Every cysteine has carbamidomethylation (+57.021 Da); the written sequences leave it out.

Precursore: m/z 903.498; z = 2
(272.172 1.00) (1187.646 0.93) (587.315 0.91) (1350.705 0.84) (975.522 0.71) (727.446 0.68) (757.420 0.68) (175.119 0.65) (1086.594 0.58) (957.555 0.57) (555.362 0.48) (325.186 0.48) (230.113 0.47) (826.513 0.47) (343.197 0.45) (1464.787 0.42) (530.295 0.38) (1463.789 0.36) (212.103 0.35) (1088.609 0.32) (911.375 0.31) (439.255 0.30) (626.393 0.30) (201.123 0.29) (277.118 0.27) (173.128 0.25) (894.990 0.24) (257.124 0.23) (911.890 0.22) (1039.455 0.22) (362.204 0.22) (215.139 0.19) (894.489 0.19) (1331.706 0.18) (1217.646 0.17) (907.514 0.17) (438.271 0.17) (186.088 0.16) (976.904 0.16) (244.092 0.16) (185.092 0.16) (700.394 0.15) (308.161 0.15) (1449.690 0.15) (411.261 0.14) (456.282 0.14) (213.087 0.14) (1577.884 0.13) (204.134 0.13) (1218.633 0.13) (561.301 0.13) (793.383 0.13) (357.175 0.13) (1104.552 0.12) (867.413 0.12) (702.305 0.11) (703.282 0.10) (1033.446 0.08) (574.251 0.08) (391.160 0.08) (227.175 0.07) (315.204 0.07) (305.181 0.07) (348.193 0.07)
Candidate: QTLLYTEMVTAPALVR (0.99)
Modified residues: none
Elemental formula: C81H136N20O24S
Explained intensity: 50%
Backbone bonds with an ion: 11 of 15
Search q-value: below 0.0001
From protein: tRNA-dihydrouridine(20/20a) synthase (dusA, Q5LQV9)
Location: 36-51
Fragment ions: 175.119 y1, 212.103 b2-H2O, 213.087 b2-NH3, 215.139 int. TL, 227.175 int. LL, 230.113 b2, 315.204 a3, 325.186 b3-H2O, 343.197 b3, 438.271 b4-H2O, 439.255 b4-NH3, 456.282 b4, 555.362 y5, 626.393 y6, 727.446 y7, 826.513 y8, 894.489 p-H2O²⁺, 894.990 p-H2O²⁺ 13C, 957.555 y9, 1086.594 y10, 1187.646 y11, 1350.705 y12, 1463.789 y13, 1464.787 y13 13C
Another precursor seems to contribute: SLFENELAFGIGPAGTGK/2 at m/z 904.46, with 201.123 b2, 204.134 y2, 305.181 y3, 348.193 b3, 362.204 y4, 530.295 y6, 587.315 y7, 700.394 y8, 757.420 y9, 975.522 y11, 1088.609 y12, 1217.646 y13

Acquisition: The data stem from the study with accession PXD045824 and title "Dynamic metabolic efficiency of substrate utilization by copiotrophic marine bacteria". Organisms in this study: Alteromonas macleodii and Ruegeria pomeroyi DSS-3. Experimental condition: strain: DSS-3; material: cells; medium: acetate. The proteins were cleaved with trypsin. Which instrument? Orbitrap Fusion.